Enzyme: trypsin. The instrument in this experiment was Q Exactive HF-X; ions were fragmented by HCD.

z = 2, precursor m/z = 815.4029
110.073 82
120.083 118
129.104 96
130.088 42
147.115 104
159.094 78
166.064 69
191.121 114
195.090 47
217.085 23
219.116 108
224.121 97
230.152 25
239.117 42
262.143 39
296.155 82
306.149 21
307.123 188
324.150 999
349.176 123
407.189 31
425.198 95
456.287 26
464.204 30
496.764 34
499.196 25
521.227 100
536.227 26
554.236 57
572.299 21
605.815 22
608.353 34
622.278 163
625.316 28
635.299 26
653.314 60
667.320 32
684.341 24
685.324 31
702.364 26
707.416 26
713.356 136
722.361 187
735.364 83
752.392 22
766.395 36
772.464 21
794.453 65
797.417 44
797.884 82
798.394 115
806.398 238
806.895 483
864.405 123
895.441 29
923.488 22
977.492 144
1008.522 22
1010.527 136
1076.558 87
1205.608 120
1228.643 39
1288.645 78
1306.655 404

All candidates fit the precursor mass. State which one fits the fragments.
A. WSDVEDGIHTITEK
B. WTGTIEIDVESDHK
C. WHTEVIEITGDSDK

(C)

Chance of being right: 99%
Labelled peaks:
147.115 → y1+
262.143 → y2+
349.176 → y3+
464.204 → y4+
521.227 → y5+
622.278 → y6+
735.364 → y7+
864.405 → y8+
977.492 → y9+
1076.558 → y10+
1205.608 → y11+
1306.655 → y12+
722.361 → y13++
324.150 → b2+
425.198 → b3+
653.314 → b5+
766.395 → b6+
895.441 → b7+
1008.522 → b8+
129.104 → y1-H2O+
130.088 → y1-NH3+
1288.645 → y12-H2O+
713.356 → y13-H2O++
407.189 → b3-H2O+
536.227 → b4-H2O+
635.299 → b5-H2O+
296.155 → a2+
625.316 → a5+
806.398 → parent-H2O++
806.895 → parent-NH3++
239.117 → internal HT
110.073 → H immonium
159.094 → W immonium